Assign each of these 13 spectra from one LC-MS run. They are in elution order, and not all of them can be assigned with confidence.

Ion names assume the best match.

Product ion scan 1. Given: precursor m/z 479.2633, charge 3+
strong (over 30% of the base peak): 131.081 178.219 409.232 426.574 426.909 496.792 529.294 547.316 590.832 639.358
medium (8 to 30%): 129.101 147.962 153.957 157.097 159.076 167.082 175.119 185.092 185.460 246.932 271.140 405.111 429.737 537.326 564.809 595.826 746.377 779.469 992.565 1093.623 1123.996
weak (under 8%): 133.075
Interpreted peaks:
  175.119 y1+
  409.232 y3+
  537.326 y4+
  779.469 y5+
  496.792 y8++
  1093.623 y9+
  547.316 y9++
  590.832 y10++
  639.358 y11++
  426.574 y11+++
  159.076 b2+
  131.081 a2+
  129.101 internal-GV-CO
  157.097 internal-GV
  167.082 internal-PS-H2O
  185.092 internal-PS
  426.909 y11+++ M+1
Interpretation: SAPSTGGVK(+114.04)KPHR
Confidence: 98%
Molecular formula: C60H102N22O19
Monoisotopic mass: 1434.7692 Da
Cleavages seen: 8 of 12

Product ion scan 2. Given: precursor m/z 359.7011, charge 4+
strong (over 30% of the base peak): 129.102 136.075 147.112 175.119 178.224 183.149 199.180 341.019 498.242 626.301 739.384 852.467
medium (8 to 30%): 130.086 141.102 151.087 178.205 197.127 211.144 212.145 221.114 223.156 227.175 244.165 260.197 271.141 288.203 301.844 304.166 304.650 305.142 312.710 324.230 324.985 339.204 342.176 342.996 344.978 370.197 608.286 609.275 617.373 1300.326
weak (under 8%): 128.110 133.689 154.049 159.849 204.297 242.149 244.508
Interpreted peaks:
  175.119 y1+
  221.114 y3++
  498.242 y4+
  626.301 y5+
  739.384 y6+
  370.197 y6++
  852.467 y7+
  608.286 y5-H2O+
  609.275 y5-NH3+
  304.650 y5-H2O++
  305.142 y5-NH3++
  324.230 internal-PIL
Interpretation: MK(+114.04)PILLQGHER
Confidence: 99%
Molecular formula: C62H106N20O17S
Monoisotopic mass: 1434.7766 Da
Cleavages seen: 6 of 10

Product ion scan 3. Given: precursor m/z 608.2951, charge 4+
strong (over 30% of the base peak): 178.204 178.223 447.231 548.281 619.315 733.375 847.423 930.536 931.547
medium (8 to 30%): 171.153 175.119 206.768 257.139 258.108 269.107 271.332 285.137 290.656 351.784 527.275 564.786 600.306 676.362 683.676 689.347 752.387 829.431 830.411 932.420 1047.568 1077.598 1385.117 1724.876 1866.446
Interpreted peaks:
  175.119 y1+
  447.231 y4+
  548.281 y5+
  619.315 y6+
  269.107 b2+
  752.387 b6+
  564.786 b9++
Interpretation: HMAGLK(+114.04)VYNVDGPSNNATGQSR
Confidence: 90%
Molecular formula: C100H160N34O35S
Monoisotopic mass: 2429.1506 Da
Cleavages seen: 7 of 21

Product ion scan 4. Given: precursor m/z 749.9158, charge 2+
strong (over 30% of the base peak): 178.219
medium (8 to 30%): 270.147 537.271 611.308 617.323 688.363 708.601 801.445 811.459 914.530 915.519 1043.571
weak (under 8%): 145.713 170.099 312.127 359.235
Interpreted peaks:
  617.323 y5+
  688.363 y6+
  801.445 y7+
  914.530 y8+
  1043.571 y9+
  811.459 b7+
  611.308 b11-H2O++
Interpretation: VGGK(+114.04)ELLADQNLK
Confidence: 90%
Molecular formula: C64H111N19O22
Monoisotopic mass: 1497.8151 Da
Cleavages seen: 5 of 12

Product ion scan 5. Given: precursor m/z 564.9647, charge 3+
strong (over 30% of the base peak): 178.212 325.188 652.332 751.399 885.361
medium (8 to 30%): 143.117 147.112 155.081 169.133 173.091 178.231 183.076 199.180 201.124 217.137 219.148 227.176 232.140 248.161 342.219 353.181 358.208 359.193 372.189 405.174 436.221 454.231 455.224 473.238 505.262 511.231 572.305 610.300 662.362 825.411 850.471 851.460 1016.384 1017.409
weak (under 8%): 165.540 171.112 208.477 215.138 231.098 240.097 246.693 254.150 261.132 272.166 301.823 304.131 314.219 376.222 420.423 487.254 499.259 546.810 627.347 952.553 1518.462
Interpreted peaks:
  147.112 y1+
  248.161 y2+
  376.222 y3+
  505.262 y4+
  652.332 y5+
  751.399 y6+
  850.471 y7+
  546.810 y8++
  358.208 y3-H2O+
  359.193 y3-NH3+
  487.254 y4-H2O+
  183.076 b2-H2O+
  240.097 b3-H2O+
  353.181 b4-H2O+
  454.231 b5-H2O+
  825.411 b7-H2O+
  173.091 a2+
  143.117 internal-GI-CO
  171.112 internal-GI
  215.138 internal-IT
  231.098 internal-TE
  372.189 internal-EK(+114.04)
  455.224 internal-TEK(+114.04)-H2O
  473.238 internal-TEK(+114.04)
  572.305 internal-TEK(+114.04)V
Interpretation: EAGITEK(+114.04)VVFEQTK
Confidence: 99%
Molecular formula: C74H121N19O26
Monoisotopic mass: 1691.8730 Da
Cleavages seen: 8 of 13

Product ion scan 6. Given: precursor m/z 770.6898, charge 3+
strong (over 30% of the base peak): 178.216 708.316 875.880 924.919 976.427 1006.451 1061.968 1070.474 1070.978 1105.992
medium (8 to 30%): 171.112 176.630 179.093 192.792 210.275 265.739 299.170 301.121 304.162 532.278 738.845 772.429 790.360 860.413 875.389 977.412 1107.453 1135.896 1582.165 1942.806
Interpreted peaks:
  304.162 y2+
  532.278 y4+
  790.360 y6+
  976.427 y8+
  1107.453 y9+
  875.389 y14++
  924.919 y15++
  1006.451 y16++
  1070.474 y17++
  1105.992 y18++
  171.112 b2+
  299.170 b3+
  1061.968 y17-NH3++
  1070.978 y17++ M+1
Interpretation: VAQYVVREEEMGEEEEVER
Confidence: 99%
Molecular formula: C96H152N26O38S
Monoisotopic mass: 2309.0482 Da
Cleavages seen: 10 of 18

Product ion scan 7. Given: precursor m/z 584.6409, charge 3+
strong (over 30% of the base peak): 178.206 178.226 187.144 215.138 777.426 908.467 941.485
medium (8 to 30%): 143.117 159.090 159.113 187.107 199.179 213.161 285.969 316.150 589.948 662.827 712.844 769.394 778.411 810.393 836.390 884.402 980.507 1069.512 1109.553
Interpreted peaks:
  810.393 y6+
  980.507 y8+
  1109.553 y9+
  712.844 y12++
  769.394 y13++
  215.138 b2+
  187.144 a2+
  316.150 internal-ISD
Interpretation: TLISDIEAVK(+114.04)AGHHF
Confidence: 90%
Molecular formula: C78H122N22O24
Monoisotopic mass: 1750.9002 Da
Cleavages seen: 5 of 14

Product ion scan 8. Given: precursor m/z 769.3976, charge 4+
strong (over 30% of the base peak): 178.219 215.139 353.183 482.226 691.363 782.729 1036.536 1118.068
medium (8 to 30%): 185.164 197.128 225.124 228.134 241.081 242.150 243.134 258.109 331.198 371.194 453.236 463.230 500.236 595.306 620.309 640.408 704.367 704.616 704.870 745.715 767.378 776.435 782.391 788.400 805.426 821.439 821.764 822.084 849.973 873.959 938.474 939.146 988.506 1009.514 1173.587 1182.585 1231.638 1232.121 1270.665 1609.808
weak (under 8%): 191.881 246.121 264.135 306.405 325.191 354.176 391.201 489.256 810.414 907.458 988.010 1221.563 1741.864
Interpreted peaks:
  331.198 y3+
  620.309 y6+
  767.378 y7+
  1009.514 y8+
  805.426 y13++
  873.959 y14++
  938.474 y15++
  988.010 y16++
  1036.536 y17++
  691.363 y17+++
  1118.068 y18++
  745.715 y18+++
  788.400 y19+++
  1231.638 y20++
  243.134 b2+
  371.194 b3+
  500.236 b4+
  1173.587 y19-NH3++
  225.124 b2-H2O+
  353.183 b3-H2O+
  482.226 b4-H2O+
  595.306 b5-H2O+
  215.139 a2+
  197.128 internal-PV
  228.134 internal-VQ
  242.150 internal-LQ
  258.109 internal-QE
  391.201 internal-VQY
  463.230 internal-PVEH
  988.506 y16++ M+1
Interpretation: ELQELVQYPVEHPDKFLK(+114.04)FGMTPSK
Confidence: 95%
Molecular formula: C141H216N34O41S
Monoisotopic mass: 3073.5583 Da
Cleavages seen: 15 of 24

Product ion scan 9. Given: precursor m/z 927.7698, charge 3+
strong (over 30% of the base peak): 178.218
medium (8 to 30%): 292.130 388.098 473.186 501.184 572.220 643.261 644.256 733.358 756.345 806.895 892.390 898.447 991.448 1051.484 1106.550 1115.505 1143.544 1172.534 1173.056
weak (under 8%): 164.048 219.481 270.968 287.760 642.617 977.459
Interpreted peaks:
  892.390 y6+
  977.459 y16++
  1115.505 y18++
  292.130 b3+
Interpretation: GYAFIEFASFEDAKEALNSC(+57.02)NK(+114.04)R
Confidence: 50%
Alternatives: GYAFIEFASFEDAK(+114.04)EALNSC(+57.02)NKR (10%)
Same sequence; the site is what is uncertain.

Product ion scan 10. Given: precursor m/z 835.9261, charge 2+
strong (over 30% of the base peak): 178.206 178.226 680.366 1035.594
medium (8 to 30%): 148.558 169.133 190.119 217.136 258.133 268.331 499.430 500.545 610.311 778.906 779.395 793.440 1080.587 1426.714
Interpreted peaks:
  680.366 y6+
  793.440 y7+
  1035.594 y8+
  1426.714 y11+
  779.395 y12++
  217.136 a2+
Interpretation: LMDEFK(+114.04)IGELFSK
Confidence: 90%
Molecular formula: C76H119N17O23S
Monoisotopic mass: 1669.8385 Da
Cleavages seen: 5 of 12

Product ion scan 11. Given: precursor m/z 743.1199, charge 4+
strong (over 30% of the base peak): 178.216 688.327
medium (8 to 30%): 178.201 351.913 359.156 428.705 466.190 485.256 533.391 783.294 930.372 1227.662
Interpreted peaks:
  688.327 y6+
  1227.662 y10+
  783.294 b7+
  930.372 b8+
  359.156 internal-TEQ
Interpretation: HAWC(+57.02)GGNFLEVTEQILAK(+114.04)IPSENNK
Confidence: 60%

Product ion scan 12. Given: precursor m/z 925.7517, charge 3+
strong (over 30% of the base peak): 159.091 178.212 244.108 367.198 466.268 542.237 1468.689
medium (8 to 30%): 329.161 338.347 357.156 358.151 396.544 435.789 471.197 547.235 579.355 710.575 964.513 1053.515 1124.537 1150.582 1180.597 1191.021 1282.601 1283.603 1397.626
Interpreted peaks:
  367.198 y3+
  466.268 y4+
  579.355 y5+
  964.513 y9+
  1124.537 y10+
  1282.601 y12+
  1397.626 y13+
  1468.689 y14+
  357.156 b3+
  471.197 b4+
  542.237 b5+
  329.161 a3+
  244.108 internal-GW
  358.151 internal-GWN
  159.091 imm. W
  1283.603 y12+ M+1
Interpretation: (+42.01)-AGWNAYIDNLM(+15.99)ADGTC(+57.02)QDAAIVGYK
Confidence: 90%
Molecular formula: C120H179N31O41S2
Monoisotopic mass: 2774.2316 Da
Cleavages seen: 11 of 24

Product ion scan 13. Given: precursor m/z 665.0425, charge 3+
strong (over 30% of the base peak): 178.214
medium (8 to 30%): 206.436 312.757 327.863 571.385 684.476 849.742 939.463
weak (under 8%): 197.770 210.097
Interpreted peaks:
  571.385 y5+
  684.476 y6+
  939.463 b7+
Interpretation: YK(+114.04)EVYAAAAEVLGLILR
Confidence: 60%

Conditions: Sample species: Homo sapiens. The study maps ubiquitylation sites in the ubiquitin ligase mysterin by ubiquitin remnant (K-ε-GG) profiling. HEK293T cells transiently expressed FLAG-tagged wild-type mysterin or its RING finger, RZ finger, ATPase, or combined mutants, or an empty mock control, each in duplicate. Experimental condition: strain: HEK293T; material: cells; genotype: mysterin RING finger and ATPase mutant (H4014N/K2426A/K2775A) overexpression; extract: K-ε-GG ubiquitin remnant peptide enrichment. The peptides result from digestion with trypsin. The instrument was Orbitrap Fusion Lumos, and the fragmentation method was HCD.